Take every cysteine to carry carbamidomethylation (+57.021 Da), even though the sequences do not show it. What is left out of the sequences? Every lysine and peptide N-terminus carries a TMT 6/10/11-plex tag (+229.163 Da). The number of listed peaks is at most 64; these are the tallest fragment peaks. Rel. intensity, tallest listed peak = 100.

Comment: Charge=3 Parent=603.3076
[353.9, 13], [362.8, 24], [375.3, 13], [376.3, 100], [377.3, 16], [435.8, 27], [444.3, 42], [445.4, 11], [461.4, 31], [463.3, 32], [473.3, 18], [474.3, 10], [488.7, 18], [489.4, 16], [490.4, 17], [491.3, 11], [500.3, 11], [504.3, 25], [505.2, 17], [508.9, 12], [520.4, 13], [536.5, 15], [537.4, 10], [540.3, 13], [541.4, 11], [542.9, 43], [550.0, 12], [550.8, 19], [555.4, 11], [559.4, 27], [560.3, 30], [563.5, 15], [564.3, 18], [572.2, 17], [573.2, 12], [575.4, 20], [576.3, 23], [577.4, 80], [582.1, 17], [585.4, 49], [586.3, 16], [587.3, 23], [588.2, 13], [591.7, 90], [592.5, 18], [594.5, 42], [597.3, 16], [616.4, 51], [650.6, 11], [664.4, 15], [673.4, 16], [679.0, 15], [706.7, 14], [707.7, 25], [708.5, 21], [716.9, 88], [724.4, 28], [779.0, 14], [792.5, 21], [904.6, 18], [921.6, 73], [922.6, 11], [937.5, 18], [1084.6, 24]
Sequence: TWFQEYM[Oxidation]NSK, 99%
Mods: oxidation on M7 | Elemental formula: C77[13C]8H124N16[15N]2O23S | Calculated monoisotopic mass: 1806.9017 Da | Precursor error: -0.4 ppm | Intensity explained: 47% | Cleavages seen: 7 of 9 | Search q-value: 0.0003 | Source protein: Nuclear pore complex protein Nup93 (NUP93, Q8N1F7) | Residues: 350-359 | Stretches of unproven order: T1-F3
Matched peaks:
376.3 → y1+
463.3 → y2+
577.4 → y3+
724.4 → y4+
444.3 → y5++
508.9 → y6++
664.4 → b3+
792.5 → b4+
921.6 → b5+
461.4 → b5++
1084.6 → b6+
542.9 → b6++
616.4 → b7++
673.4 → b8++
716.9 → b9++
559.4 → y3-H2O+
560.3 → y3-NH3+
489.4 → a2+
377.3 → y1+ isotope
922.6 → b5+ isotope

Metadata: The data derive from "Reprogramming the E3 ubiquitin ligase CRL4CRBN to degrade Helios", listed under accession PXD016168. Taxonomy: Homo sapiens. Experimental condition: run type: fraction series; strain: Jurkat; material: cells; health: T-cell acute lymphoblastic leukemia cell line; time: 4 hours; tmt channels: vehicle (DMSO) x3, ALV1 1 µM, ALV2 1 µM; fraction: 13. Protein digestion was performed with trypsin. The peptide ions were fragmented by CID; the mass spectrometer was Orbitrap Fusion Lumos. Fragment m/z values are accurate only to about 0.5.